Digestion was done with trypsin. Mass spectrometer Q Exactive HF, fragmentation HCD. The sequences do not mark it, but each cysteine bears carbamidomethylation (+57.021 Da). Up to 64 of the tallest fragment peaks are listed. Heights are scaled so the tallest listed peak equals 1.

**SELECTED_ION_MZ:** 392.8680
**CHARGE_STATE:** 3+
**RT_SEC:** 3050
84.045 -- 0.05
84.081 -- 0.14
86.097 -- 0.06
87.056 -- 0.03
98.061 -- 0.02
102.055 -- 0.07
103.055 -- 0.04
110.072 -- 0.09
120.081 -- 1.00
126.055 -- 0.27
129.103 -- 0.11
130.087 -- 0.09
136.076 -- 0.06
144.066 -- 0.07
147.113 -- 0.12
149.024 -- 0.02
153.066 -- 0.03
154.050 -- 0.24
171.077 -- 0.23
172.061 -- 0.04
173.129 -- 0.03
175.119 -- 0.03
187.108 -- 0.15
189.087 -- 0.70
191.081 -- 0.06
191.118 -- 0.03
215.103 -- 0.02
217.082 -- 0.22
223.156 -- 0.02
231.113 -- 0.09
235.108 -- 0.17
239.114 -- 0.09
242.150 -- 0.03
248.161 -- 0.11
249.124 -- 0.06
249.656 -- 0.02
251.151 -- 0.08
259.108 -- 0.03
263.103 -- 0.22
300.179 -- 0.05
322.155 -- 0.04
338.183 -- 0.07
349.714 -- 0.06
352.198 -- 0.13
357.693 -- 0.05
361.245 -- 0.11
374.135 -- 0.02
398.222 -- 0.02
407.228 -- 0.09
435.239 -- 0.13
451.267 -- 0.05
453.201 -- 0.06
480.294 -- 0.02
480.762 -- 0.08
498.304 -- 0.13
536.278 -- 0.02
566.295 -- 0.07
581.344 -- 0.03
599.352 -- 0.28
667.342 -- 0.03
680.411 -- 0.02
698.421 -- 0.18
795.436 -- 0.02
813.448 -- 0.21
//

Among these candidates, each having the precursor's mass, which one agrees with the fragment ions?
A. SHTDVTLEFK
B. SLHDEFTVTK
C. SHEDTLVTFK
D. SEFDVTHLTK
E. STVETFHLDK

Candidate D. Counting the matched b and y ions gives 1 for A, 4 for B, 1 for C, 13 for D and 2 for E.

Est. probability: 99%
Assignments: imm. E-H2O (84.045) | imm. K-NH3 (84.081) | imm. L/I (86.097) | imm. E (102.055) | imm. H (110.072) | imm. F (120.081) | y1-H2O (129.103) | y1-NH3 (130.087) | y1 (147.113) | internal DV-CO (187.108) | a2 (189.087) | internal DV (215.103) | b2 (217.082) | internal HL-CO (223.156) | internal FD-CO (235.108) | internal TH (239.114) | y2 (248.161) | y4^2 (249.656) | internal HL (251.151) | internal FD (263.103) | y5^2 (300.179) | internal VTH (338.183) | y6^2 (349.714) | internal THL (352.198) | y3 (361.245) | y7-H2O^2 (398.222) | y7^2 (407.228) | internal VTHL (451.267) | y4-H2O (480.294) | y8^2 (480.762) | y4 (498.304) | y9-H2O^2 (536.278) | y5-H2O (581.344) | y5 (599.352) | y6-H2O (680.411) | y6 (698.421) | y7-H2O (795.436) | y7 (813.448)